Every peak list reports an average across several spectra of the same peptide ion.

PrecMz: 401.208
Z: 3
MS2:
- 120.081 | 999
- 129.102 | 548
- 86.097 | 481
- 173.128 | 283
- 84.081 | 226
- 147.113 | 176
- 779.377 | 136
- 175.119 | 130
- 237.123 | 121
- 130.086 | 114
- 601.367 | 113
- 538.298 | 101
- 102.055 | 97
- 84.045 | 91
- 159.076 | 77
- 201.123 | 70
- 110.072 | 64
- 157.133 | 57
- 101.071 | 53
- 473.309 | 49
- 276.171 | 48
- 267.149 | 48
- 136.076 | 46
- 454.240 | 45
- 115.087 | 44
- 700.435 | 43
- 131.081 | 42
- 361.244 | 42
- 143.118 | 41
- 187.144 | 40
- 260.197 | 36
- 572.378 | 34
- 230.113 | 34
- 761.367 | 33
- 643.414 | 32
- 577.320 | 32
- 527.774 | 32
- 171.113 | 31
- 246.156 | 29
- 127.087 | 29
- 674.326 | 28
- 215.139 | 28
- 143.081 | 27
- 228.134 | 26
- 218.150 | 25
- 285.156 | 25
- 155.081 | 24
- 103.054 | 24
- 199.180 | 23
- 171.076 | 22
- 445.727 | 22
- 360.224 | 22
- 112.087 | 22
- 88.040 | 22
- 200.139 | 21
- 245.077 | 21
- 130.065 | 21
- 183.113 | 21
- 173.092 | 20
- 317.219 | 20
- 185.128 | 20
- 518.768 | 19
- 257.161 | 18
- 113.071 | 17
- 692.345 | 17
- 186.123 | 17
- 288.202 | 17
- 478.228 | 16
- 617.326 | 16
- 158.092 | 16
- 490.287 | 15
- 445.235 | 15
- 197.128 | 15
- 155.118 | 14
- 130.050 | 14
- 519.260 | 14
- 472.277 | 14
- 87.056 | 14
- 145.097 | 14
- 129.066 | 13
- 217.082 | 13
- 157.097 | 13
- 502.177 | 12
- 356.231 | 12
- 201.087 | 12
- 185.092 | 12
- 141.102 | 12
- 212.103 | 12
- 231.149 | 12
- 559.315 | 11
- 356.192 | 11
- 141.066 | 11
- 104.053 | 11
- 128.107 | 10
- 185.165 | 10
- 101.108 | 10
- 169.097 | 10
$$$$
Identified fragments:
84.045 E-H2O immonium
84.081 K-NH3 immonium
86.097 L/I immonium
101.108 K immonium
102.055 E immonium
120.081 F immonium
129.102 y1-H2O
130.086 y1-NH3
147.113 y1
187.144 TI-CO internal
197.128 TI-H2O internal
215.139 TI internal
217.082 SE internal
260.197 y2
267.149 a2
276.171 FK internal
361.244 y3
445.235 y8-H2O++
445.727 y8-NH3++
454.240 y8++
472.277 y4-H2O
478.228 FKSN(deam) internal
490.287 y4
518.768 y9-H2O++
527.774 y9++
577.320 y5
692.345 y6
761.367 y7-H2O
779.377 y7
Peptide: FFKSN(deam)SETIK, high
Modifications: deamidation on N5
Formula: C55H84N12O18
Intensity explained: 60%
Stretches of unproven order: none

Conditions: The analysed material came from Escherichia coli. Fragmented using HCD.